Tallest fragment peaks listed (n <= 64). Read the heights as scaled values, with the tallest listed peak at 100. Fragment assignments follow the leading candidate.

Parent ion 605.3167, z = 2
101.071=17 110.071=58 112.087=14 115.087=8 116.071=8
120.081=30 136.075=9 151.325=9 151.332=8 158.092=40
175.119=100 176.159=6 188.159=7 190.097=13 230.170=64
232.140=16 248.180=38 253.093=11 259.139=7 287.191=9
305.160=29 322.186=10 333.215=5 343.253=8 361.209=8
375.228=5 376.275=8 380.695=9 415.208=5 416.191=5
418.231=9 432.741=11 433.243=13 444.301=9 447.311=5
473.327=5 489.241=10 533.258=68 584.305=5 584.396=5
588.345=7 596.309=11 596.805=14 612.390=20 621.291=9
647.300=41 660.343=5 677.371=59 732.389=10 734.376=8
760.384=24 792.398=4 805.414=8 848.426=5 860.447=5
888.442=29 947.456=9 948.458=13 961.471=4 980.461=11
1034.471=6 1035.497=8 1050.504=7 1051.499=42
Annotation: y1 +R at 175.119 | y2 +F at 322.186 | y5 +NLQ at 677.371 | y6 +D at 792.398 | b1 +(tmt)-G at 287.191 | b2 +M at 418.231 | b3 +D at 533.258 | b4 +N at 647.300 | b5 +L at 760.384 | b6 +Q at 888.442 | y1-NH3 at 158.092 | y2-NH3 at 305.160 | y5-NH3 at 660.343 | a5 at 732.389 | a6 at 860.447 | parent-H2O^2+ at 596.309 | parent-NH3^2+ at 596.805 | Q immonium at 101.071 | R-NH3 immonium at 112.087 | F immonium at 120.081 | whole tag at 230.170
Plausible peptides:
1. (tmt)-GMDNLQFR (confident, 99%)
Molecular formula: C49[13C]4H85N14[15N]O15S
Theoretical neutral mass: 1208.6175 Da
Explained intensity: 56%
Backbone bonds with an ion: 7 of 7
Protein: Pyruvate:ferredoxin oxidoreductase (nifJ, A0ABX6NC80)
Residues: 727-734
Protein's organism: Oceanidesulfovibrio marinus
Neutral mass: 1208.619 Da

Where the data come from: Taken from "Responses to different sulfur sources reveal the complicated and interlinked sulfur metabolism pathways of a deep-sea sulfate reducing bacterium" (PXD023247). The sample analysed here came from Oceanidesulfovibrio marinus. Conditions of this sample: run type: fraction series; strain: CS1; material: cells. The enzyme used for digestion was trypsin. The peptide ions were fragmented by HCD; the mass spectrometer was Q Exactive Plus.